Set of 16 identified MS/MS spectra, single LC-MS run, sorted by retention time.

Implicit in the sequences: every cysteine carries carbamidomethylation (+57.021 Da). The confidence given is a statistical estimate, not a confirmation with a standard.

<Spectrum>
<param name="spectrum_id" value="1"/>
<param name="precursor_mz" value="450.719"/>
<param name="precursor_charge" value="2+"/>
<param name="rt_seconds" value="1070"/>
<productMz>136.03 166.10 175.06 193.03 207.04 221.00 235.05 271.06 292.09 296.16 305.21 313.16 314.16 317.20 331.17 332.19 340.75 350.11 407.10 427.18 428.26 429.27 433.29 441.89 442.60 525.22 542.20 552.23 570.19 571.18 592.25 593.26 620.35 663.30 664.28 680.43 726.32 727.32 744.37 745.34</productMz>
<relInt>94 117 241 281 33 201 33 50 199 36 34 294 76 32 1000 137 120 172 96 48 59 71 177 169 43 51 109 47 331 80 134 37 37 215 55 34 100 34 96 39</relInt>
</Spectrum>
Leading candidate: GYAYDRR
Confidence: 85%
Alternative assignments: something else (confidence 15%)
Protein's organism: Mycobacterium tuberculosis
Annotated peaks:
| m/z | ion |
|---|---|
| 136.03 | imm Y |
| 175.06 | y1 |
| 193.03 | a2 |
| 221.00 | b2 |
| 292.09 | b3 |
| 296.16 | y4-H2O²⁺ |
| 305.21 | y4²⁺ |
| 313.16 | y2-H2O |
| 331.17 | y2 |
| 340.75 | y5²⁺ |
| 427.18 | a4 |
| 428.26 | y3-H2O |
| 429.27 | y3-NH3 |
| 441.89 | precursor-H2O²⁺ |
| 542.20 | a5 |
| 552.23 | b5-H2O |
| 570.19 | b5 |
| 571.18 | b5 isotope |
| 592.25 | y4-NH3 |
| 593.26 | y4-NH3 isotope |
| 663.30 | y5-NH3 |
| 664.28 | y5-NH3 isotope |
| 680.43 | y5 |
| 726.32 | b6 |
| 727.32 | b6 isotope |

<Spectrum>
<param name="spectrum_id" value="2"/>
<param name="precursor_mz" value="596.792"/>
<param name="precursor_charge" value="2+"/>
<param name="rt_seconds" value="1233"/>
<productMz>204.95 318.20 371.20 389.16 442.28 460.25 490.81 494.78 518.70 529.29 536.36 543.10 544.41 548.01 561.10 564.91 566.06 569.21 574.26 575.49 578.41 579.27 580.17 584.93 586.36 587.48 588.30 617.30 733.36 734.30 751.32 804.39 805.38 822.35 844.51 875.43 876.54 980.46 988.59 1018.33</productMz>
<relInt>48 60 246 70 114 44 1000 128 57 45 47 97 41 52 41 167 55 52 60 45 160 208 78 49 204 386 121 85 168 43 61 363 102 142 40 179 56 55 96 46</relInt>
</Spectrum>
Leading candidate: GM(ox)LAAM(ox)GSAPVR
Confidence: 99%
Protein's organism: Mycobacterium tuberculosis
Annotated peaks:
| m/z | ion |
|---|---|
| 204.95 | b2 |
| 318.20 | b3 |
| 371.20 | y3 or b4-H2O |
| 389.16 | b4 |
| 442.28 | y4 |
| 460.25 | b5 |
| 494.78 | y10²⁺ |
| 529.29 | y5 |
| 569.21 | y6-NH3 |
| 579.27 | a6 |
| 586.36 | y6 |
| 587.48 | precursor-H2O²⁺ |
| 733.36 | y7 |
| 751.32 | b8 |
| 804.39 | y8 |
| 805.38 | y8 isotope |
| 822.35 | b9 |
| 875.43 | y9 |
| 876.54 | y9 isotope |
| 988.59 | y10 |
| 1018.33 | b11 |

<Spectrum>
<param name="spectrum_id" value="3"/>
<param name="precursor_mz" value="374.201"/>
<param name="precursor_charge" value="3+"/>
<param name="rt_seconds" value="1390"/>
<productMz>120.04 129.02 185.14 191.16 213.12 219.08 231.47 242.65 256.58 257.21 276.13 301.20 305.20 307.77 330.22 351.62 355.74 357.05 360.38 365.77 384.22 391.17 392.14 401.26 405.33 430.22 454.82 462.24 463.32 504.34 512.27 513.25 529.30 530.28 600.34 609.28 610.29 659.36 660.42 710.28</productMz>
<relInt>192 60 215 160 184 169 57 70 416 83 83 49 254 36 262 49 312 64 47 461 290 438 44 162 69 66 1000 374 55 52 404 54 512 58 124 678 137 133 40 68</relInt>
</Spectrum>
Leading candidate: RGGIQFADTR
Confidence: 99%
Protein's organism: Mycobacterium tuberculosis
Annotated peaks:
| m/z | ion |
|---|---|
| 120.04 | imm F |
| 129.02 | a1 |
| 256.58 | b5²⁺ |
| 276.13 | y2 |
| 305.20 | y5²⁺ |
| 330.22 | b6²⁺ |
| 365.77 | b7²⁺ |
| 384.22 | b4 |
| 391.17 | y3 |
| 392.14 | y3 isotope |
| 462.24 | y4 |
| 463.32 | y4 isotope |
| 512.27 | b5 |
| 513.25 | b5 isotope |
| 609.28 | y5 |
| 610.29 | y5 isotope |
| 659.36 | b6 |
| 660.42 | b6 isotope |

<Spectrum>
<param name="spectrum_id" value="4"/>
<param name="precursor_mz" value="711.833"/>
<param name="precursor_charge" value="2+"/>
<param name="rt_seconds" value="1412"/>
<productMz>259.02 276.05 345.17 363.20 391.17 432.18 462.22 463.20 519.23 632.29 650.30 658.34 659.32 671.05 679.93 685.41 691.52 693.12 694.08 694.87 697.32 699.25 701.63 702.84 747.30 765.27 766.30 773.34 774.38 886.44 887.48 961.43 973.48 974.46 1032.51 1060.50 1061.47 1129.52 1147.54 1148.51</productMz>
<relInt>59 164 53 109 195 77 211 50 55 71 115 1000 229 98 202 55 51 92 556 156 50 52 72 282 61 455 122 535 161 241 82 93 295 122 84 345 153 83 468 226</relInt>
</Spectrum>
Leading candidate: M(ox)QSSSLDPVASER
Confidence: 99%
Protein's organism: Mycobacterium tuberculosis
Annotated peaks:
| m/z | ion |
|---|---|
| 259.02 | b2-NH3 |
| 276.05 | b2 |
| 345.17 | b3-H2O |
| 363.20 | b3 |
| 391.17 | y3 |
| 432.18 | b4-H2O |
| 462.22 | y4 |
| 463.20 | y4 isotope |
| 519.23 | b5-H2O |
| 632.29 | b6-H2O |
| 650.30 | b6 |
| 658.34 | y6 |
| 659.32 | y6 isotope |
| 702.84 | precursor-H2O²⁺ |
| 747.30 | b7-H2O |
| 765.27 | b7 |
| 766.30 | b7 isotope |
| 773.34 | y7 |
| 774.38 | y7 isotope |
| 886.44 | y8 |
| 887.48 | y8 isotope |
| 961.43 | b9 |
| 973.48 | y9 |
| 974.46 | y9 isotope |
| 1032.51 | b10 |
| 1060.50 | y10 |
| 1061.47 | y10 isotope |
| 1129.52 | y11-H2O |
| 1147.54 | y11 |
| 1148.51 | y11 isotope |

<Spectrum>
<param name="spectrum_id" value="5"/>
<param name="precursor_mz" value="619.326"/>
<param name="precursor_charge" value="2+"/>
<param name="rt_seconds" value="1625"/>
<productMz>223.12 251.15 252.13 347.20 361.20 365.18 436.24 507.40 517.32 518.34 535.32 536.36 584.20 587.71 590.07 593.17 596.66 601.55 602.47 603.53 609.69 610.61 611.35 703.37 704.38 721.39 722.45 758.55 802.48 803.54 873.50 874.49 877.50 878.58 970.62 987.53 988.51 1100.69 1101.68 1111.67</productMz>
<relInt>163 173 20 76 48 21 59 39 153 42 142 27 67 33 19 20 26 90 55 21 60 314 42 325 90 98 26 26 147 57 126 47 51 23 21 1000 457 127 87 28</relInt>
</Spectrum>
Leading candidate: HINAVWGVGER
Confidence: 99%
Protein's organism: Mycobacterium tuberculosis
Annotated peaks:
| m/z | ion |
|---|---|
| 223.12 | a2 |
| 251.15 | b2 |
| 347.20 | b3-H2O |
| 361.20 | y3 |
| 365.18 | b3 |
| 436.24 | b4 |
| 507.40 | a5 |
| 517.32 | y5 |
| 535.32 | b5 |
| 536.36 | b5 isotope |
| 610.61 | precursor-H2O²⁺ |
| 703.37 | y6 |
| 721.39 | b6 |
| 722.45 | b6 isotope |
| 802.48 | y7 |
| 803.54 | y7 isotope |
| 873.50 | y8 |
| 874.49 | y8 isotope |
| 877.50 | b8 |
| 878.58 | b8 isotope |
| 970.62 | y9-NH3 |
| 987.53 | y9 |
| 988.51 | y9 isotope |
| 1100.69 | y10 |
| 1101.68 | y10 isotope |

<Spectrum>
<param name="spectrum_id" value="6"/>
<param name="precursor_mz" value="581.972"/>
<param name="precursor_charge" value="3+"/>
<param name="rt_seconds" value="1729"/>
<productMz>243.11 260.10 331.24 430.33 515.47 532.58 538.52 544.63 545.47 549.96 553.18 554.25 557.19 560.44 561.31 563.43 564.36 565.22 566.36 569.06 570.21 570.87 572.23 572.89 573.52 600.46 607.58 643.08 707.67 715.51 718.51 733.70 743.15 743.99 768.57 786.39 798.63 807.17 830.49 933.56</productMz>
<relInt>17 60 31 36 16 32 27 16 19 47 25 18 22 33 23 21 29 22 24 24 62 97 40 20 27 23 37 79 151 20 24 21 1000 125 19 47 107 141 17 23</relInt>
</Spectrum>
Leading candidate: MQAEADALKADGIVGVR
Confidence: 99%
Protein's organism: Mycobacterium tuberculosis
Annotated peaks:
| m/z | ion |
|---|---|
| 260.10 | b2 |
| 430.33 | y4 |
| 549.96 | y11²⁺ |
| 572.89 | b11²⁺ |
| 600.46 | y6 |
| 607.58 | y12²⁺ |
| 643.08 | y13²⁺ |
| 707.67 | y14²⁺ or b14²⁺ |
| 743.15 | y15²⁺ |
| 786.39 | y8 |
| 798.63 | y16-NH3²⁺ |
| 807.17 | y16²⁺ |
| 830.49 | b8 |

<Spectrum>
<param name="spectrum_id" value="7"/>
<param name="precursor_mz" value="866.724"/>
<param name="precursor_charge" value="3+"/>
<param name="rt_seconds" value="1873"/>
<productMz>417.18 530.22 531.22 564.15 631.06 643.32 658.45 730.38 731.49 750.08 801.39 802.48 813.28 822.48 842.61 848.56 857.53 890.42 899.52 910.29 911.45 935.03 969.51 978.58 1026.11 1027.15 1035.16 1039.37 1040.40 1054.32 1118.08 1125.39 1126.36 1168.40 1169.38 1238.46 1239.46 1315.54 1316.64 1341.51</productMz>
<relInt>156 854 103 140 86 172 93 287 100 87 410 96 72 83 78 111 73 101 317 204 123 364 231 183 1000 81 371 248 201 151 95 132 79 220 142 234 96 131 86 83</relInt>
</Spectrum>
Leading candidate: AYESGDGQM(ox)VAITDDDIASLPEER
Confidence: 90%
Protein's organism: Mycobacterium tuberculosis
Annotated peaks:
| m/z | ion |
|---|---|
| 530.22 | y4 |
| 531.22 | y4 isotope |
| 643.32 | y5 |
| 730.38 | y6 |
| 731.49 | y6 isotope |
| 801.39 | y7 |
| 802.48 | y7 isotope |
| 813.28 | y15-H2O²⁺ |
| 822.48 | y15²⁺ |
| 842.61 | b16²⁺ |
| 890.42 | b17-H2O²⁺ |
| 899.52 | b17²⁺ |
| 935.03 | b18²⁺ |
| 969.51 | b19-H2O²⁺ |
| 978.58 | b19²⁺ |
| 1026.11 | b20-H2O²⁺ |
| 1035.16 | b20²⁺ |
| 1054.32 | b10 |
| 1118.08 | y21²⁺ |
| 1125.39 | b11 |
| 1126.36 | b11 isotope |
| 1238.46 | b12 |
| 1239.46 | b12 isotope |

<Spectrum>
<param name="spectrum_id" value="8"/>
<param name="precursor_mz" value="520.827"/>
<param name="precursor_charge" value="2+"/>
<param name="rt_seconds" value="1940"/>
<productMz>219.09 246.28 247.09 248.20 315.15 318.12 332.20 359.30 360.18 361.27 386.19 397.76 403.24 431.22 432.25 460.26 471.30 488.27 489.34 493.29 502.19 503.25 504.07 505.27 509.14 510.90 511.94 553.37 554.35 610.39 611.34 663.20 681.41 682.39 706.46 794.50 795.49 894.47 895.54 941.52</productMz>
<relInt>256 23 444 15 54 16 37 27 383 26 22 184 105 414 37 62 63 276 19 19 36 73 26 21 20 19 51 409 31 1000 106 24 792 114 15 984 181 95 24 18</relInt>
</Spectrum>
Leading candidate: VFLAGPPLVK
Confidence: 99%
Protein's organism: Mycobacterium tuberculosis
Annotated peaks:
| m/z | ion |
|---|---|
| 219.09 | a2 |
| 246.28 | y2 |
| 247.09 | b2 |
| 332.20 | a3 |
| 359.30 | y3 |
| 360.18 | b3 |
| 361.27 | b3 isotope |
| 397.76 | y8²⁺ |
| 403.24 | a4 |
| 431.22 | b4 |
| 432.25 | b4 isotope |
| 460.26 | a5 |
| 488.27 | b5 |
| 489.34 | b5 isotope |
| 511.94 | precursor-H2O²⁺ |
| 553.37 | y5 |
| 554.35 | y5 isotope |
| 610.39 | y6 |
| 611.34 | y6 isotope |
| 681.41 | y7 |
| 682.39 | b7 |
| 794.50 | y8 |
| 795.49 | b8 |
| 894.47 | b9 |
| 895.54 | b9 isotope |

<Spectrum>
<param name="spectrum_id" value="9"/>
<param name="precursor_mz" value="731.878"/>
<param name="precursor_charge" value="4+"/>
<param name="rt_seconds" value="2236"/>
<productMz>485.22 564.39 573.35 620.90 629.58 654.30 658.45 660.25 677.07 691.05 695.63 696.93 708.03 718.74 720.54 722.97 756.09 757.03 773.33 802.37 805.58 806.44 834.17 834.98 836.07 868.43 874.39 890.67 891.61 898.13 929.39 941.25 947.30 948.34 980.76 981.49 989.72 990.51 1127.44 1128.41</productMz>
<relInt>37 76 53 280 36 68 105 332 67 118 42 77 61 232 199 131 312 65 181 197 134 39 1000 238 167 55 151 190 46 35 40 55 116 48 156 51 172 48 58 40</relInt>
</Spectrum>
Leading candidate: AGSADTSGGDQPTLGVASLEVAVLDANRPR
Confidence: 90%
Protein's organism: Mycobacterium tuberculosis
Annotated peaks:
| m/z | ion |
|---|---|
| 485.22 | b6-H2O |
| 658.45 | b15²⁺ |
| 660.25 | y19³⁺ |
| 677.07 | y12²⁺ |
| 708.03 | b16²⁺ |
| 720.54 | y13²⁺ |
| 756.09 | y14²⁺ |
| 805.58 | y15²⁺ |
| 834.17 | y16²⁺ |
| 890.67 | y17²⁺ |
| 929.39 | b11-H2O |
| 941.25 | y18²⁺ |
| 947.30 | b11 |
| 948.34 | b11 isotope |
| 980.76 | y19-H2O²⁺ |
| 989.72 | y19²⁺ |
| 1127.44 | b13-H2O |

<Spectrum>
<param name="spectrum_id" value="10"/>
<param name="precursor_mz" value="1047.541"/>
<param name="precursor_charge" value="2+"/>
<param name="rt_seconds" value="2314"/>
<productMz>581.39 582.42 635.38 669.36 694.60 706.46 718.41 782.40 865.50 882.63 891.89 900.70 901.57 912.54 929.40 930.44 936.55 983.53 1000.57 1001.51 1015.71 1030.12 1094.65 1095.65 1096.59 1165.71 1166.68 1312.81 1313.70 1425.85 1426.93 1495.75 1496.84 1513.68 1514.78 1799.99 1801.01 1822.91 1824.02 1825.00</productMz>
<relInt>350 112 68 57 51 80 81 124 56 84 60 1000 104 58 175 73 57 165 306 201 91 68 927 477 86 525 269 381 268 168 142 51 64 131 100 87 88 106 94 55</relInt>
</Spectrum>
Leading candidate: FM(ox)PNYLFAPDSTLPVIPR
Confidence: 99%
Annotated peaks:
| m/z | ion |
|---|---|
| 581.39 | y5 |
| 582.42 | y5 isotope |
| 669.36 | b5 |
| 694.60 | y6 |
| 782.40 | b6 |
| 865.50 | y8-NH3 |
| 882.63 | y8 |
| 900.70 | y16²⁺ |
| 912.54 | b7-NH3 |
| 929.40 | b7 |
| 930.44 | b7 isotope |
| 983.53 | b8-NH3 |
| 1000.57 | b8 |
| 1001.51 | b8 isotope |
| 1094.65 | y10 |
| 1095.65 | y10 isotope |
| 1165.71 | y11 |
| 1166.68 | y11 isotope |
| 1312.81 | y12 |
| 1313.70 | y12 isotope |
| 1425.85 | y13 |
| 1426.93 | y13 isotope |
| 1495.75 | b13-H2O |
| 1496.84 | b13-NH3 |
| 1513.68 | b13 |
| 1514.78 | b13 isotope |
| 1799.99 | y16 |
| 1801.01 | y16 isotope |
| 1822.91 | b16 |
| 1824.02 | b16 isotope |

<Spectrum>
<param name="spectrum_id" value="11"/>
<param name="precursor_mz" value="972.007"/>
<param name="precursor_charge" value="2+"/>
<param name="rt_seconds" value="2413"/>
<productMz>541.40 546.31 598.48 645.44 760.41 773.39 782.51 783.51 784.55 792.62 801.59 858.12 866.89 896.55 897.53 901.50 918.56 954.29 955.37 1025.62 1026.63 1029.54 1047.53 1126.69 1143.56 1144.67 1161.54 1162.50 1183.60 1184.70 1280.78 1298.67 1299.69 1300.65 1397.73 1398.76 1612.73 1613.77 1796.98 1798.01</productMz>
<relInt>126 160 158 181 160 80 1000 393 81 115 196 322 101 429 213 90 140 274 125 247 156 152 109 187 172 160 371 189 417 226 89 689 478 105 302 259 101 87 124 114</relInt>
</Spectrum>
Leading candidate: DLLGFVDGTENPSGPIAIK
Confidence: 99%
Protein's organism: Mycobacterium tuberculosis
Annotated peaks:
| m/z | ion |
|---|---|
| 541.40 | y5 |
| 546.31 | b5 |
| 598.48 | y6 |
| 645.44 | b6 |
| 760.41 | b7 |
| 773.39 | y15²⁺ |
| 782.51 | y8 |
| 783.51 | y8 isotope |
| 792.62 | y16-H2O²⁺ |
| 801.59 | y16²⁺ |
| 858.12 | y17²⁺ |
| 896.55 | y9 |
| 897.53 | y9 isotope |
| 918.56 | b9 |
| 1025.62 | y10 |
| 1026.63 | y10 isotope |
| 1029.54 | b10-H2O |
| 1047.53 | b10 |
| 1126.69 | y11 |
| 1143.56 | b11-H2O |
| 1161.54 | b11 |
| 1162.50 | b11 isotope |
| 1183.60 | y12 |
| 1184.70 | y12 isotope |
| 1298.67 | y13 |
| 1299.69 | y13 isotope |
| 1397.73 | y14 |
| 1398.76 | y14 isotope |
| 1612.73 | b16 |
| 1613.77 | b16 isotope |
| 1796.98 | b18 |
| 1798.01 | b18 isotope |

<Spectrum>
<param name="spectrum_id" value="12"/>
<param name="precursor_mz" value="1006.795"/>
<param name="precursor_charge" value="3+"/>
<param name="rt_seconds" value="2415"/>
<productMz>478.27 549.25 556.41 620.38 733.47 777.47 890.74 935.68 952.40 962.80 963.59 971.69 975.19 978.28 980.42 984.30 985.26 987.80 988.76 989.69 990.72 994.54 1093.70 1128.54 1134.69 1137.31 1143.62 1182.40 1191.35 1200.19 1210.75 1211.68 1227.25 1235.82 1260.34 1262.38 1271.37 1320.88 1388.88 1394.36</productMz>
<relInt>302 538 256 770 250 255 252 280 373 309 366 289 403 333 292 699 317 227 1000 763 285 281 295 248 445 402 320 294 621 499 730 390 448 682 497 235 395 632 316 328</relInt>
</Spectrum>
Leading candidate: ELADAVFWALENHDADEEETLAAVM(ox)GR
Confidence: 90%
Protein's organism: Mycobacterium tuberculosis
Annotated peaks:
| m/z | ion |
|---|---|
| 478.27 | y4 |
| 549.25 | y5 |
| 620.38 | y6 |
| 733.47 | y7 |
| 890.74 | b16-H2O²⁺ |
| 952.40 | y17²⁺ |
| 963.59 | y9 |
| 1137.31 | y20²⁺ |
| 1143.62 | b20²⁺ |
| 1200.19 | b21²⁺ |
| 1210.75 | y21²⁺ |
| 1235.82 | b22²⁺ |
| 1260.34 | y22²⁺ |
| 1262.38 | b23-H2O²⁺ |
| 1271.37 | b23²⁺ |
| 1320.88 | b24²⁺ |
| 1388.88 | y25²⁺ |
| 1394.36 | b25²⁺ |

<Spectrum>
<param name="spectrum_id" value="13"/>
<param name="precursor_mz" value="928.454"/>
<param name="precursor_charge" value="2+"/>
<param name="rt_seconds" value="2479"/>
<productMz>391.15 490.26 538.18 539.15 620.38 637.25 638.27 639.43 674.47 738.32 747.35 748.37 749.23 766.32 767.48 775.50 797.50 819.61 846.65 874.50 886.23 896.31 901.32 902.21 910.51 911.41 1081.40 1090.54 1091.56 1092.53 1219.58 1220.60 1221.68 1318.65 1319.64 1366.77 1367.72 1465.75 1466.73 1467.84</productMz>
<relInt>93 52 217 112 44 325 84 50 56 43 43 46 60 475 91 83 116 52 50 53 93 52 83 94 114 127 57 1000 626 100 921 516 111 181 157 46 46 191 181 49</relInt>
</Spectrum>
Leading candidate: DFQFVEPFATALVEDK
Confidence: 99%
Protein's organism: Mycobacterium tuberculosis
Annotated peaks:
| m/z | ion |
|---|---|
| 391.15 | b3 or y3 |
| 490.26 | y4 |
| 538.18 | b4 |
| 620.38 | b5-NH3 |
| 637.25 | b5 |
| 638.27 | b5 isotope |
| 674.47 | y6 |
| 738.32 | a6 |
| 748.37 | b6-H2O |
| 749.23 | b6-NH3 |
| 766.32 | b6 |
| 767.48 | b6 isotope |
| 775.50 | y7 |
| 797.50 | y14²⁺ |
| 1081.40 | b9 |
| 1090.54 | y10 |
| 1091.56 | y10 isotope |
| 1219.58 | y11 |
| 1220.60 | y11 isotope |
| 1318.65 | y12 |
| 1319.64 | y12 isotope |
| 1366.77 | b12 |
| 1367.72 | b12 isotope |
| 1465.75 | y13 or b13 |

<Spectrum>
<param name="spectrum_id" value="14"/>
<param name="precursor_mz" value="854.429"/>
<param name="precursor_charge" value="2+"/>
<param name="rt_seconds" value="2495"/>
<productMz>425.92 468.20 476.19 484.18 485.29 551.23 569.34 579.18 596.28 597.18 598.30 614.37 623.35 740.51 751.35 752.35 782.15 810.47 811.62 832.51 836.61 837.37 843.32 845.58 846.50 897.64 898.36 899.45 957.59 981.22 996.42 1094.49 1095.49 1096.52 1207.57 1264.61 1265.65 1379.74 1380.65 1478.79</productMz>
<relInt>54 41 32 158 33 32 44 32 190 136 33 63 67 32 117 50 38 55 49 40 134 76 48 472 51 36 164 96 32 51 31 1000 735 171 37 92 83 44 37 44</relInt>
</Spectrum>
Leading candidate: QTVDGLPVFGAFWDR
Confidence: 99%
Annotated peaks:
| m/z | ion |
|---|---|
| 476.19 | y3 |
| 484.18 | b5-NH3 |
| 485.29 | b5-NH3 isotope |
| 596.28 | b6-H2O |
| 614.37 | b6 |
| 623.35 | y4 |
| 751.35 | y6 |
| 752.35 | y6 isotope |
| 810.47 | b8 |
| 845.58 | precursor-H2O²⁺ |
| 898.36 | y7 |
| 899.45 | y7 isotope |
| 957.59 | b9 |
| 996.42 | b10-H2O |
| 1094.49 | y9 |
| 1095.49 | y9 isotope |
| 1207.57 | y10 |
| 1264.61 | y11 |
| 1265.65 | y11 isotope |
| 1379.74 | y12 |
| 1380.65 | y12 isotope |
| 1478.79 | y13 |

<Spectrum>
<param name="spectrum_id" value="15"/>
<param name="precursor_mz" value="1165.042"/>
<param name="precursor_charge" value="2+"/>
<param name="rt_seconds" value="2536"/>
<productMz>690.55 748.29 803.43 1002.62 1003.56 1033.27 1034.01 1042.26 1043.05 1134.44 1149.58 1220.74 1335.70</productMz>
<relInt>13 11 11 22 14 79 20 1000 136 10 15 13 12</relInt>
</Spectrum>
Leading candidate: FVPGTFDDDDAFAQLAETLEK
Confidence: 90%
Protein's organism: Mycobacterium tuberculosis
Annotated peaks:
| m/z | ion |
|---|---|
| 803.43 | y7 |
| 1002.62 | y9 |
| 1003.56 | y9 isotope |
| 1033.27 | y19-H2O²⁺ |
| 1042.26 | y19²⁺ |

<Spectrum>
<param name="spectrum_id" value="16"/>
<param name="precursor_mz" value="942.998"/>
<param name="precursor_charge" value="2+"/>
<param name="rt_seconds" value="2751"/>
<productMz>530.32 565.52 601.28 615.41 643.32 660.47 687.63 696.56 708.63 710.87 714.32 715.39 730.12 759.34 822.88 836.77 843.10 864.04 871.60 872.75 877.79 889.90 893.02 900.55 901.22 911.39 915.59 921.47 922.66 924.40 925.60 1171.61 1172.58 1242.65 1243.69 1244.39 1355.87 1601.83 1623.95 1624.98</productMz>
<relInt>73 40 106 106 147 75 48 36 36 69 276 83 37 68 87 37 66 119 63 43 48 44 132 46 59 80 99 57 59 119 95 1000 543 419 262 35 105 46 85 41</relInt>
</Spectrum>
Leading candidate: AVLDMLAPWEVLDAVSR
Confidence: 90%
Protein's organism: Mycobacterium tuberculosis
Annotated peaks:
| m/z | ion |
|---|---|
| 615.41 | a6 |
| 643.32 | b6 |
| 660.47 | y6 |
| 696.56 | b7-H2O |
| 714.32 | b7 |
| 715.39 | b7 isotope |
| 759.34 | y7 |
| 871.60 | y8-NH3 |
| 872.75 | y8-NH3 isotope |
| 1171.61 | y10 |
| 1172.58 | y10 isotope |
| 1242.65 | y11 |
| 1243.69 | y11 isotope |
| 1355.87 | y12 |
| 1601.83 | y14 |
| 1623.95 | b15 |
| 1624.98 | b15 isotope |

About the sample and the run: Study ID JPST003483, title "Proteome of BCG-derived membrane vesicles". The origin of the sample is Mycobacterium tuberculosis variant bovis BCG. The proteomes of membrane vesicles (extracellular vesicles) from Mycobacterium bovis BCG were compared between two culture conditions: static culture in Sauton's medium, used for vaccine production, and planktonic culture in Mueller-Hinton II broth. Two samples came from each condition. Recorded for this sample: strain: BCG; material: membrane vesicles; extract: SDS-PAGE in-gel tryptic digest. Proteolytic enzyme: trypsin. The instrument in this experiment was LTQ Orbitrap Velos Pro. Expect fragment mass errors of up to 0.5 m/z.